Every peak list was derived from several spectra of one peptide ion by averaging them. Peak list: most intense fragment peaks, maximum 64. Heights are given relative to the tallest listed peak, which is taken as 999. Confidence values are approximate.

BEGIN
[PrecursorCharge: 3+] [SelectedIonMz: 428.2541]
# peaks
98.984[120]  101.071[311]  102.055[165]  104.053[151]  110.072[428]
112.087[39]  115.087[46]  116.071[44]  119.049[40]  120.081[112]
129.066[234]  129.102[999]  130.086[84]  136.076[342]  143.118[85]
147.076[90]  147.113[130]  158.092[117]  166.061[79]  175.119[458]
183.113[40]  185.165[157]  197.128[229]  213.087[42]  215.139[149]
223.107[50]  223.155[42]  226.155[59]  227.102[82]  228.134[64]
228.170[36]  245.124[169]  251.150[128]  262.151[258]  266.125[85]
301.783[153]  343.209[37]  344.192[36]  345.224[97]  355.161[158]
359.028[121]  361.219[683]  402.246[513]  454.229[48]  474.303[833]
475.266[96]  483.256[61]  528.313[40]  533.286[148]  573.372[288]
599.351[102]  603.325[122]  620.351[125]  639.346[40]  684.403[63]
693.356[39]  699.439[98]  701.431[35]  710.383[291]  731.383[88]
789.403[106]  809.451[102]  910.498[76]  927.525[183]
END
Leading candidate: AGVKPEQVLVSR, 0.99
Mods: none
Calculated monoisotopic mass: 1281.7405 Da
Intensity explained: 48%
Protein match: Histidinol-phosphate aminotransferase (hisC, P06986)
Species: Escherichia coli
Annotation: 101.07 (a(2)); 102.06 (imm. E); 112.09 (imm. R-NH3); 129.07 (b(2)); 158.09 (y(1)-NH3); 175.12 (y(1)); 226.16 (internal KP); 227.10 (internal PE); 228.13 (b(3)); 228.17 (internal VK); 245.12 (y(2)-NH3); 262.15 (y(2)); 343.21 (y(3)-H2O); 344.19 (y(3)-NH3); 355.16 (internal PEQ); 361.22 (y(3)); 454.23 (internal PEQV); 474.30 (y(4)); 483.26 (internal KPEQ); 528.31 (y(9) 2+); 573.37 (y(5)); 684.40 (y(6)-NH3); 693.36 (b(7)-NH3); 701.43 (y(6)); 710.38 (b(7)); 809.45 (b(8)); 910.50 (y(8)-NH3); 927.53 (y(8))

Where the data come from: Sample origin: Escherichia coli. Fragmented using HCD.